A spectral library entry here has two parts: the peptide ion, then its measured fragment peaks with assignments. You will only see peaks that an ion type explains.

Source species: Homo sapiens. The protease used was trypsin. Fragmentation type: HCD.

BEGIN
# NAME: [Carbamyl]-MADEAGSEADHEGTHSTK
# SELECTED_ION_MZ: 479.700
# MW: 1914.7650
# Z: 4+
Mass  relative abundance  assignment
102.055  446  imm. E
110.072  604  imm. H
129.102  977  y1-H2O
130.086  288  y1-NH3
141.066  150  GT-H2O internal
145.061  99  GS internal
147.059  189  a1
147.113  480  y1
159.077  109  GT internal
171.076  54  ST-H2O internal
187.071  169  AD internal
189.087  127  ST internal
199.072  135  SE-H2O internal
217.082  341  SE internal
218.096  744  a2
245.077  194  DE internal
246.091  441  b2
248.161  165  y2
253.093  52  DH internal
316.114  138  ADE internal
324.130  59  ADH internal
335.192  313  y3
361.117  473  b3
433.525  114  y12^3
448.714  320  y8^2
462.167  194  a4
472.150  58  b4-H2O
472.251  58  y4
490.160  999  b4
506.228  247  y9^2
532.741  189  y10-H2O^2
541.747  610  y10^2
561.198  55  b5
597.263  441  y11-H2O^2
606.269  448  y11^2
630.321  245  y6
649.785  440  y12^2
669.290  315  y13-H2O^2
678.294  639  y13^2
704.810  122  y14-H2O^2
713.813  227  y14^2
741.352  105  y7-H2O
759.361  285  y7
896.425  142  y8
1011.450  59  y9
END
Confidence: 99%

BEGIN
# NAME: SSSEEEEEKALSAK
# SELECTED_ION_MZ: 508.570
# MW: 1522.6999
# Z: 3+
Mass  relative abundance  assignment
129.102  191  y1-H2O
130.086  69  y1-NH3
147.076  523  a2
147.113  128  y1
157.060  70  b2-H2O
175.071  368  b2
189.087  121  SE-CO internal
199.071  52  SE-H2O internal
217.082  195  SE internal
218.149  74  y2
241.081  78  EE-H2O internal
244.092  63  b3-H2O
259.092  108  EE internal
305.182  164  y3
346.124  78  SEE internal
373.723  58  y7^2
418.267  86  y4
489.303  157  y5
493.759  52  y9-H2O^2
494.261  64  y9-H2O^2 13C
502.570  51  precursor-H2O^3
502.765  112  y9^2
558.284  285  y10-H2O^2
567.287  357  y10^2
617.404  91  y6
622.802  179  y11-H2O^2
631.807  233  y11^2
666.320  128  y12-H2O^2
675.325  999  y12^2
718.843  198  y13^2
746.438  170  y7
875.478  163  y8
1004.521  116  y9
1133.566  136  y10
END
Confidence: 90%

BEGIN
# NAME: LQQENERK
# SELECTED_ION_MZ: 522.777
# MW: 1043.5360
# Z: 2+
Mass  relative abundance  assignment
101.071  97  imm. Q
102.055  38  imm. E
112.087  62  imm. R-NH3
129.103  150  y1-H2O
130.086  36  y1-NH3
147.113  120  y1
214.154  34  a2
225.123  147  b2-NH3
242.150  449  b2
303.214  112  y2
370.210  32  b3
393.197  111  y6-H2O^2
393.690  91  y6-NH3^2
402.203  73  y6^2
441.209  27  b7-NH3^2
457.228  281  y7-H2O^2
457.722  434  y7-NH3^2
466.231  186  y7^2
514.263  70  precursor-NH3^2
546.300  130  y4
675.338  285  y5
785.385  84  y6-H2O
786.373  141  y6-NH3
803.399  999  y6
914.424  109  y7-NH3
931.457  77  y7
END
Confidence: 99%

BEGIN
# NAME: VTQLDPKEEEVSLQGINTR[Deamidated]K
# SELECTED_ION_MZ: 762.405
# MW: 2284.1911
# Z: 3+
Mass  relative abundance  assignment
129.102  423  y1-H2O
130.086  236  y1-NH3
147.113  433  y1
173.128  925  a2
183.113  290  b2-H2O
201.123  621  b2
226.155  476  PK internal
228.135  161  IN internal
230.114  459  TQ internal
285.156  170  GIN internal
287.171  208  y2-NH3
304.198  328  y2
311.171  821  b3-H2O
329.182  391  b3
341.181  168  DPK internal
357.175  171  QLD internal
386.203  232  SLQG internal
388.218  180  y3-NH3
405.245  281  y3
442.263  165  b4
484.240  170  PKEE internal
502.261  388  y4-NH3
519.287  432  y4
557.290  236  b5
585.284  179  b10^2
613.282  578  PKEEE internal
632.369  203  y5
672.369  500  y6-NH3
689.395  999  y6
712.349  615  PKEEEV internal
800.430  593  y7-NH3
817.453  407  y7
911.481  162  b8
930.526  251  y8
1000.530  266  y9-NH3
1017.556  413  y9
1040.512  285  b9
1169.569  666  b10
1268.615  225  b11
1337.637  220  b12-H2O
1355.646  158  b12
END
Confidence: 99%